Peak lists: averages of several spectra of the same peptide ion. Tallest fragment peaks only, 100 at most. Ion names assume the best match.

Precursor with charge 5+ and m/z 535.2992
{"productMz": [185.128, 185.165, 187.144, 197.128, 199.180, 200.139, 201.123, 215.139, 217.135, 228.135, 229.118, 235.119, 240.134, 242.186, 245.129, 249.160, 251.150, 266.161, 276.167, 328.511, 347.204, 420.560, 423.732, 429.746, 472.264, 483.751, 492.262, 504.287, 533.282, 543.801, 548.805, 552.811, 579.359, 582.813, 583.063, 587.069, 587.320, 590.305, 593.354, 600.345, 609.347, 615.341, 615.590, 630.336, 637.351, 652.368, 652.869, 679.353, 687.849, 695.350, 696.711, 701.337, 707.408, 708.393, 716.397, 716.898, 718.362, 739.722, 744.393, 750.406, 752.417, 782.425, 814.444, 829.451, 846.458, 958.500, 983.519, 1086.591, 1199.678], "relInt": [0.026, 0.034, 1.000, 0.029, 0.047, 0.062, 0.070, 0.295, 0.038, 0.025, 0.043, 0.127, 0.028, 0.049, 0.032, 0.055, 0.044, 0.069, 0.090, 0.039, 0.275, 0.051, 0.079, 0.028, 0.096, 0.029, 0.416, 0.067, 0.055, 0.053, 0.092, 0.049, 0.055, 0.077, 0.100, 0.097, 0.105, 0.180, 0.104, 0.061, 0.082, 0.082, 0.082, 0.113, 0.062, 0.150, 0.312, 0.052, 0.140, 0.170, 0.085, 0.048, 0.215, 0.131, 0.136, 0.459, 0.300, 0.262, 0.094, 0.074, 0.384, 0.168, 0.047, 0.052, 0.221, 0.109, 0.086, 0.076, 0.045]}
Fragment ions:
ion	m/z
a(2)	187.144
y(8)^2+	492.262
y(6)	718.362
b(2)	215.139
y(3)	347.204
y(18)^3+	739.722
y(7)	846.458
b(12)^2+	707.408
y(5)	590.305
y(19)^3+	782.425
y(11)^2+	687.849
y(10)^2+	630.336
b(10)^2+	593.354
y(12)^2+	744.393
y(9)^2+	548.805
y(2)	276.167
y(8)	983.519
y(17)^3+	696.711
y(7)^2+	423.732
int(LD-CO)	201.123
int(HK)	266.161
y(4)	533.282
y(10)^3+	420.560
int(IK)	242.186
y(6)-NH3	701.337
int(LH)	251.150
int(LD)	229.118
y(8)^3+	328.511
int(PF-CO)	217.135
int(PF)	245.129
b(2)-H2O	197.128
y(8)-NH3^2+	483.751
Leading candidate: TIIKESRPFILDYLHKQGWATR 0.99
Formula: C124H194N34O32
Calculated monoisotopic mass: 2671.4598 Da
Taxon: Escherichia coli
Stretches of unproven order: T1-I2, S6-I10, T21-R22

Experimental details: Species sampled: Escherichia coli. Precursor fragmentation: HCD.